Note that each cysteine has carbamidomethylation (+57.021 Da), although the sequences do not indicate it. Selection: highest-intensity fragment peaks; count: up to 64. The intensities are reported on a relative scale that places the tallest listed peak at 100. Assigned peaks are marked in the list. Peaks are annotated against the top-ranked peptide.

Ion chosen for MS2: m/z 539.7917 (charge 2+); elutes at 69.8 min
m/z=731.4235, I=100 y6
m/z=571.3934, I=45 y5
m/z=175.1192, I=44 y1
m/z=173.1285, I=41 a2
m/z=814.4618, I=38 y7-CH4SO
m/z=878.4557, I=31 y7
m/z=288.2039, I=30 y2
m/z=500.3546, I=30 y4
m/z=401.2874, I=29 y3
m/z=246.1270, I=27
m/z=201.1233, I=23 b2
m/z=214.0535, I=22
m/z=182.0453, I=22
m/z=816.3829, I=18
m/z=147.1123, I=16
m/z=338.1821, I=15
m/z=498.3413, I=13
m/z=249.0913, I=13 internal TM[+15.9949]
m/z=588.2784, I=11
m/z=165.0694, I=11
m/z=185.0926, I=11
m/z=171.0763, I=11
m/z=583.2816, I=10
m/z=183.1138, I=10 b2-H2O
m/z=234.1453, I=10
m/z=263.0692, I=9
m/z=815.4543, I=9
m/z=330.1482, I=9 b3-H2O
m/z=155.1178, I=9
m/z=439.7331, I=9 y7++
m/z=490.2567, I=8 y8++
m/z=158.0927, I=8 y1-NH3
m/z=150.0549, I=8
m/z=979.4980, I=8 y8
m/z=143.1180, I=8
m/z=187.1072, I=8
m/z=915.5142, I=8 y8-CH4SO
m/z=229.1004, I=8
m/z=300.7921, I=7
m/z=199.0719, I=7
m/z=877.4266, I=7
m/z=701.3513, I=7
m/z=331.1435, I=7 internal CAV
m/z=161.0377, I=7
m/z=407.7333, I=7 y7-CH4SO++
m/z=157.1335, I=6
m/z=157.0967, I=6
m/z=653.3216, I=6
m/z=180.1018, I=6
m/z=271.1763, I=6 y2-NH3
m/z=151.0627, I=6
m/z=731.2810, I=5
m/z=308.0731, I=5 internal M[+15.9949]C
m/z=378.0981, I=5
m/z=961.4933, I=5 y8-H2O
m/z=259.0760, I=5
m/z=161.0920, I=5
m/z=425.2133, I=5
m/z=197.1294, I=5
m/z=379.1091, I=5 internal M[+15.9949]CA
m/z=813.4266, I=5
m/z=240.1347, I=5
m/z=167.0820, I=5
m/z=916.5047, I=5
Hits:
* VTM[+15.9949]CAVLLR (confidence 0.99)
PTMs: oxidation on M3
Formula: C45H83N13O13S2
Share of listed intensity explained: 58%
Measured neutral mass: 1077.569 Da
Order not fixed by the main ion series: none

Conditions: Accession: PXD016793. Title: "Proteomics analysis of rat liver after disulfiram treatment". Sample organism: Rattus norvegicus. Recorded for this sample: strain: Sprague-Dawley; material: liver; treatment: disulfiram; dose: 100 mg/kg body weight; medium: standard diet; time: 12 weeks. Cleaved with trypsin. Acquisition: HCD on Q Exactive.